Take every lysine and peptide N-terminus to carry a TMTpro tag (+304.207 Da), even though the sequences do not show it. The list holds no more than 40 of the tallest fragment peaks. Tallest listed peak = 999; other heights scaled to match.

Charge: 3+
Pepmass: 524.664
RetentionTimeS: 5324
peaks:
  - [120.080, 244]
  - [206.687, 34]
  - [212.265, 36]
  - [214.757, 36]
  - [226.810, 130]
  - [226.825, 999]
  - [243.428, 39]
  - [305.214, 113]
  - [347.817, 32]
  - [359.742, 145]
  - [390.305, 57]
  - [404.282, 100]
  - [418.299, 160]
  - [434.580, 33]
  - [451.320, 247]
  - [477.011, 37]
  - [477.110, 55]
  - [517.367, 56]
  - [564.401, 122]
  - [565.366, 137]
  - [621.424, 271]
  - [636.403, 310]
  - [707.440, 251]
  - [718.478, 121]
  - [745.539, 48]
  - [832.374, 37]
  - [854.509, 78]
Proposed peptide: IFAAFPGLK
Confidence: 0.99
Bonds covered: 8 of 8
Measured neutral mass: 1570.970 Da
Order not shown by the fragments: none
Fragment matches:
* 120.08 = F immonium
* 305.21 = intact tag
* 359.74 = y4 2+
* 390.31 = a1
* 418.30 = b1
* 451.32 = y1
* 564.40 = y2
* 565.37 = b2
* 621.42 = y3
* 636.40 = b3
* 707.44 = b4
* 718.48 = y4
* 854.51 = b5

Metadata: The enzyme used for digestion was trypsin. MS used: Orbitrap Fusion Lumos.